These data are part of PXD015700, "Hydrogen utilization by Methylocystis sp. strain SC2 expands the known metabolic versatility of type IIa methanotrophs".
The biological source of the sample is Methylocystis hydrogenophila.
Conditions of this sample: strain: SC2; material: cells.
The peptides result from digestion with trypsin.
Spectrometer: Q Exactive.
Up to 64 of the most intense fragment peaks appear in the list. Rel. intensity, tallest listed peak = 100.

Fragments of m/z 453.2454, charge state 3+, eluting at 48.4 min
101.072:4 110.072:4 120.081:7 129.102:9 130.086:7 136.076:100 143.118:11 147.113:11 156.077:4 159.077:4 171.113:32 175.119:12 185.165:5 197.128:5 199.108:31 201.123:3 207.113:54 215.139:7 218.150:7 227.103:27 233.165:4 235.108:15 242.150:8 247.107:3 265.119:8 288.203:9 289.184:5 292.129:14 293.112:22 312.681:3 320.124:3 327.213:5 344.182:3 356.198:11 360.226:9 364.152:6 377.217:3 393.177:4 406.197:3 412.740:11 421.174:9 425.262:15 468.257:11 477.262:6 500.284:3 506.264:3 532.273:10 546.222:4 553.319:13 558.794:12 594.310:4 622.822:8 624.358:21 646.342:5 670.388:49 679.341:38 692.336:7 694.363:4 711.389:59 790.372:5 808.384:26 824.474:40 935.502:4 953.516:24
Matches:
1) LGAYEISAQHLR - about even, 50%
2) LGAYELSAQHLR - about even, 50%
Measured neutral mass: 1356.714 Da
Interpreted peaks, assuming the first: 136.076 [Imm-Y] | 711.389 [y6] | 207.113 [int(AY-CO)] | 824.474 [y7] | 171.113 [b2] | 953.516 [y8] | 293.112 [int(YE)] | 624.358 [y5] | 235.108 [int(AY)] | 425.262 [y3] | 292.129 [int(GAY)] | 553.319 [y4] | 558.794 [y9^2] | 175.119 [y1] | 468.257 [y8-H2O^2] | 356.198 [y6^2] | 412.740 [y7^2] | 143.118 [a2] | 288.203 [y2] | 421.174 [int(GAYE)] | 265.119 [int(YE-CO)] | 242.150 [b3] | 622.822 [y11^2] | 477.262 [y8^2] | 364.152 [int(AYE)] | 101.072 [Imm-Q] | 694.363 [y6-NH3] | 110.072 [Imm-H] | 935.502 [y8-H2O] | 594.310 [y10^2] | 159.077 [int(SA)] | 201.123 [int(IS)] | 312.681 [y5^2] | 406.197 [int(YEI)]